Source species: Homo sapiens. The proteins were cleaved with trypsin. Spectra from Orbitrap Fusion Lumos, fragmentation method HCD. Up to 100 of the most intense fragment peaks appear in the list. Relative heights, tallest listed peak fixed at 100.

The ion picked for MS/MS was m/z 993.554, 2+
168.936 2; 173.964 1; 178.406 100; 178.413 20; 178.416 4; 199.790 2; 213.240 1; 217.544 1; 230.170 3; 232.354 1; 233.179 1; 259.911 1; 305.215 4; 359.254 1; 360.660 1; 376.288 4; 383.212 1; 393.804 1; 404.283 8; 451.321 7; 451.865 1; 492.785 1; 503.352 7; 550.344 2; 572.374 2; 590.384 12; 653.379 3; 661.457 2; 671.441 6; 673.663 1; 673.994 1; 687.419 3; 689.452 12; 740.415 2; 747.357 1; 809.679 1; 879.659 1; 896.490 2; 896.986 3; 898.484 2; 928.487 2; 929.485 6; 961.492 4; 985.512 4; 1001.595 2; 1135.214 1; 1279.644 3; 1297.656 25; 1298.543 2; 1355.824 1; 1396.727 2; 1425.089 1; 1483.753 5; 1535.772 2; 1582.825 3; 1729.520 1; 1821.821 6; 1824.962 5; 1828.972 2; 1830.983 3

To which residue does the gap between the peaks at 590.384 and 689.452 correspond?
The peaks are 99.068 apart, matching valine (V) with residue mass 99.068.

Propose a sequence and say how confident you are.
1. [TMTpro]-VVSVPSQSSASSDK[TMTpro] (0.99)

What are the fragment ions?
whole tag (305.22), a1 (376.29), b1 (404.28), y1 (451.32), b2 (503.35), b3-18 (572.37), b3 (590.38), y3 (653.38), a4 (661.46), b4-18 (671.44), b4 (689.45), y4 (740.42), y6 (898.48), y7 (985.51), b7 (1001.60), y10-18 (1279.64), y10 (1297.66), y11 (1396.73), y12 (1483.75), y13 (1582.83)